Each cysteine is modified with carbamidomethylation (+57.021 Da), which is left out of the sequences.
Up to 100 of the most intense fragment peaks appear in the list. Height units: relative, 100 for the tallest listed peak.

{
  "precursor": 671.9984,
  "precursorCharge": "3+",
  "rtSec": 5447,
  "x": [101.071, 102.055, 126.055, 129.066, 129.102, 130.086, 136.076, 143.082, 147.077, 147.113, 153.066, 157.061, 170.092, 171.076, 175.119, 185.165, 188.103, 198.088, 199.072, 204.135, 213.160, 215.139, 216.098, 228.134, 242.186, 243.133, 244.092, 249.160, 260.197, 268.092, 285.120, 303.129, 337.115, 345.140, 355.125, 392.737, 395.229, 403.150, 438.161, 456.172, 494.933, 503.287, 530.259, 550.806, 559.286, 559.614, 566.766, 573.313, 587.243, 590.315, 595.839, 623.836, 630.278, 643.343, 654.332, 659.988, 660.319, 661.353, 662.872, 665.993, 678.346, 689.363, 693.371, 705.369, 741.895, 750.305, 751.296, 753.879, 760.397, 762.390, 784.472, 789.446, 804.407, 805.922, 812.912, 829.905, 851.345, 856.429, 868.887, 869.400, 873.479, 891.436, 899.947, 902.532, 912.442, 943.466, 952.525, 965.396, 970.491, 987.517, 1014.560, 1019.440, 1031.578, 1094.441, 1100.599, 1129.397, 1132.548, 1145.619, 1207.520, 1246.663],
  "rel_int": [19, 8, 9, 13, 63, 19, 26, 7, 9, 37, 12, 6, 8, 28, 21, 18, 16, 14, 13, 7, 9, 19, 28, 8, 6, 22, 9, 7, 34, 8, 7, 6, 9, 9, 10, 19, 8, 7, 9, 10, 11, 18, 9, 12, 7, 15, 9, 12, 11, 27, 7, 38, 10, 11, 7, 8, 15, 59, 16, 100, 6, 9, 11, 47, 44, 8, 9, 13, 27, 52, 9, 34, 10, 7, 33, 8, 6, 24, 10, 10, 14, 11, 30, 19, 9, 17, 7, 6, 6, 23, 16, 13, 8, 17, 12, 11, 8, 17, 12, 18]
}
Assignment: QSSSTNYTNELKASGGEIK, 99%
PTMs: none | Elemental formula: C83H136N24O34 | Precursor error: +4.1 ppm | Explained intensity: 63% | Bond coverage: 16 of 18 | Source protein: LIM domain and actin-binding protein 1 (LIMA1, Q9UHB6) | Observed mass: 2012.973 Da | Order taken from the database: G15-E17
Peak labels: {"101.071": "a_1", "102.055": "imm. E", "129.102": "y_1-18", "130.086": "y_1-17", "136.076": "imm. Y", "147.113": "y_1", "188.103": "a_2", "198.088": "b_2-18", "199.072": "b_2-17", "215.139": "int. EL-28", "216.098": "b_2", "242.186": "y_2-18", "243.133": "int. EL", "244.092": "int. NE", "260.197": "y_2", "285.120": "b_3-18", "303.129": "b_3", "345.140": "int. TNE", "395.229": "y_8^2", "503.287": "y_5", "573.313": "y_11^2", "587.243": "b_6-18", "590.315": "y_6", "623.836": "y_12^2", "643.343": "y_7-18", "661.353": "y_7", "665.993": "prec-18^3", "705.369": "y_13^2", "750.305": "b_7-18", "751.296": "b_7-17", "753.879": "y_14-17^2", "762.390": "y_14^2", "789.446": "y_8", "804.407": "y_15-17^2", "812.912": "y_15^2", "856.429": "y_16^2", "868.887": "b_17-18^2", "891.436": "y_17-17^2", "899.947": "y_17^2", "902.532": "y_9", "943.466": "y_18^2", "965.396": "b_9-18", "1031.578": "y_10", "1094.441": "b_10-18", "1145.619": "y_11", "1207.520": "b_11-18", "1246.663": "y_12"}

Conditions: The sample was taken from Homo sapiens. The technique used to fragment the peptides was HCD.